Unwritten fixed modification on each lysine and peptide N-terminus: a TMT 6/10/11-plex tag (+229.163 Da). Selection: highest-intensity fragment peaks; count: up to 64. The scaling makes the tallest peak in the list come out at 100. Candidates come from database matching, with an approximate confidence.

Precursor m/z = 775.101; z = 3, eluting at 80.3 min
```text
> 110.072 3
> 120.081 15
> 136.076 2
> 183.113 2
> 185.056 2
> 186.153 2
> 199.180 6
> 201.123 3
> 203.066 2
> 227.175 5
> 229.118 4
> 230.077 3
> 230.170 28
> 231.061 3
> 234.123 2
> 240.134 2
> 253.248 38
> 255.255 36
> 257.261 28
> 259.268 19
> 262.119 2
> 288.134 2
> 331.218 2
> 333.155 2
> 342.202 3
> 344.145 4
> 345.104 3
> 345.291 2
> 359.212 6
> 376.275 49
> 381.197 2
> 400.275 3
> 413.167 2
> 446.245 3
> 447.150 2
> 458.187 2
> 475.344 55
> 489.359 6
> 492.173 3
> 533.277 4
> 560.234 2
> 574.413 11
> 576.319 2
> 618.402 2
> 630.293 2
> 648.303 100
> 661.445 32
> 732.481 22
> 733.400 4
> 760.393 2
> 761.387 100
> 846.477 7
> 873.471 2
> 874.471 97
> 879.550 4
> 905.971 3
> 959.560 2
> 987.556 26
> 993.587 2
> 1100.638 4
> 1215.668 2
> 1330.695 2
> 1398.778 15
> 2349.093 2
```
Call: ESSDIIILDDNFASVVK (99%)
Modified residues: only the fixed ones | Theoretical neutral mass: 2322.2724 Da | Share of listed intensity explained: 77% | Backbone bonds with an ion: 16 of 16 | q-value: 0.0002 | Measured neutral mass: 2322.281 Da | Order not shown by the fragments: none
Marked peaks:
- F immonium, 120.081
- int. SD-18, 185.056
- int. II-28, 199.180
- int. DI-28, 201.123
- int. SD, 203.066
- int. II, 227.175
- int. DI, 229.118
- int. DN, 230.077
- whole tag, 230.170
- int. DD, 231.061
- int. NF-28, 234.123
- int. NF, 262.119
- a1, 331.218
- int. NFA, 333.155
- int. DII, 342.202
- int. LDD, 344.145
- int. DDN, 345.104
- b1, 359.212
- y1, 376.275
- b2, 446.245
- int. LDDN, 458.187
- y2, 475.344
- int. DDNF, 492.173
- b3, 533.277
- y3, 574.413
- b4-18, 630.293
- b4, 648.303
- y4, 661.445
- y5, 732.481
- b5, 761.387
- a6, 846.477
- b6, 874.471
- y6, 879.550
- a7, 959.560
- b7, 987.556
- y7, 993.587
- b8, 1100.638
- b9, 1215.668
- b10, 1330.695

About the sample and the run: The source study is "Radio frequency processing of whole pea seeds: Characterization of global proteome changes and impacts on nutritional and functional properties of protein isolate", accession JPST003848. The analysed material came from Lathyrus oleraceus subsp. oleraceus. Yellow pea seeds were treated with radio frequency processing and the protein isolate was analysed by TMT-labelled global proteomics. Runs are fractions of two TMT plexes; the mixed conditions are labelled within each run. Recorded for this sample: material: seed protein isolate. Proteins were proteolysed with trypsin. Analysis was carried out on Q Exactive.